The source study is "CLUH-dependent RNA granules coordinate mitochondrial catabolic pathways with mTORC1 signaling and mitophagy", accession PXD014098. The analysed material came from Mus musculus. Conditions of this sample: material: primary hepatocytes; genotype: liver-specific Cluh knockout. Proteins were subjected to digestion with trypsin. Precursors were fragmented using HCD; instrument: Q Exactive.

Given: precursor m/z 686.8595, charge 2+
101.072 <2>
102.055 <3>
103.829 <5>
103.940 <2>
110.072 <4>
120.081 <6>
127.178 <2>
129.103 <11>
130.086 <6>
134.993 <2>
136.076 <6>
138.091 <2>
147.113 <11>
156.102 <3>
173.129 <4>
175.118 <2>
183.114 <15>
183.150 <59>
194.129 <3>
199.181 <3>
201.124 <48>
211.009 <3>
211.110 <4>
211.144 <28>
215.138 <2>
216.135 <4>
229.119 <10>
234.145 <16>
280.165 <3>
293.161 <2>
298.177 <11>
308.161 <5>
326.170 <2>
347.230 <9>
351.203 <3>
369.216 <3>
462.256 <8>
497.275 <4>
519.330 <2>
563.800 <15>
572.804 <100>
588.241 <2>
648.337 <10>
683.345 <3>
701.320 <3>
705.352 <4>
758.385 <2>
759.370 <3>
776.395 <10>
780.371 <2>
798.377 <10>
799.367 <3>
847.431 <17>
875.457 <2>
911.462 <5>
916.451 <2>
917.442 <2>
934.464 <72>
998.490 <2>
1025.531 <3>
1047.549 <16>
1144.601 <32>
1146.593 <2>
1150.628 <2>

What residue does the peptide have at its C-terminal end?
Lysine, symbol K.

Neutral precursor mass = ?
Applying (m/z − 1.00728) × 2 yields 1371.704 Da.

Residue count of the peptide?
The peptide is 12 residues long.

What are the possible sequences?
EVPLSAQWDISK, almost certain, 99%

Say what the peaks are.
147.11: y1
234.15: y2
347.23: y3
462.26: y4
648.34: y5
776.40: y6
847.43: y7
934.46: y8
1047.55: y9
1144.60: y10
572.80: y10++
229.12: b2
326.17: b3
911.46: b8
129.10: y1-H2O
130.09: y1-NH3
216.14: y2-H2O
758.39: y6-H2O
759.37: y6-NH3
916.45: y8-H2O
917.44: y8-NH3
563.80: y10-H2O++
211.11: b2-H2O
308.16: b3-H2O
102.06: a1
201.12: a2
298.18: a3
183.15: internal-PL-CO
211.14: internal-PL
369.22: internal-PLSA
497.28: internal-PLSAQ
101.07: immonium Q

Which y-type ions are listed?
y1, y2, y3, y4, y5, y6, y7, y8, y9 and y10.